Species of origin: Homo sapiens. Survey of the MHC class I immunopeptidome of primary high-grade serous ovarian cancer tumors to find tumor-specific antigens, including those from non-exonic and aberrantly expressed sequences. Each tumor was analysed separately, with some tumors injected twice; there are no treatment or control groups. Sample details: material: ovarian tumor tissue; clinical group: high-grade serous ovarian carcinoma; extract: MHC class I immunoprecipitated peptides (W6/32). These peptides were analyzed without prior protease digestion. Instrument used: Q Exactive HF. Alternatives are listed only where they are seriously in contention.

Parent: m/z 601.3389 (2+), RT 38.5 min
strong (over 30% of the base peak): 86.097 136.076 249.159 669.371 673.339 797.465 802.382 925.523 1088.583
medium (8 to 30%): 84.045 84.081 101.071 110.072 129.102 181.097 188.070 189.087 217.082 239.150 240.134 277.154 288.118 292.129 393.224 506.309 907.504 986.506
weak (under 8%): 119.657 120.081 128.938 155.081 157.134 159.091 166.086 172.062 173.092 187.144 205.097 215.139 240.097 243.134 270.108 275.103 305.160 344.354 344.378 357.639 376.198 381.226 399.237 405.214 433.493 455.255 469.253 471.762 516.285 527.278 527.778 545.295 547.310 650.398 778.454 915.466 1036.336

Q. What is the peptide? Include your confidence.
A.
  IYQKYIARF, 99%

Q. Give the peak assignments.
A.
84.045  imm(Q-NH3)
84.081  imm(K-NH3)
86.097  imm(L/I)
101.071  imm(Q)
120.081  imm(F)
136.076  imm(Y)
166.086  y(1)
249.159  a(2)
277.154  b(2)
292.129  int YQ
305.160  y(2)-NH3
376.198  y(3)-NH3
393.224  y(3)
399.237  y(6)++
405.214  b(3)
506.309  y(4)
516.285  b(4)-NH3
669.371  y(5)
797.465  y(6)
925.523  y(7)
1088.583  y(8)

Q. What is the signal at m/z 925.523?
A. The ion observed at m/z 925.523 is y(7). It represents the last 7 residues (QKYIARF), charge 1+.

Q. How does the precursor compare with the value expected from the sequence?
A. The m/z calculates to 601.3400, so the error is -1.9 ppm.

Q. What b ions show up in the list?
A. b2 and b3.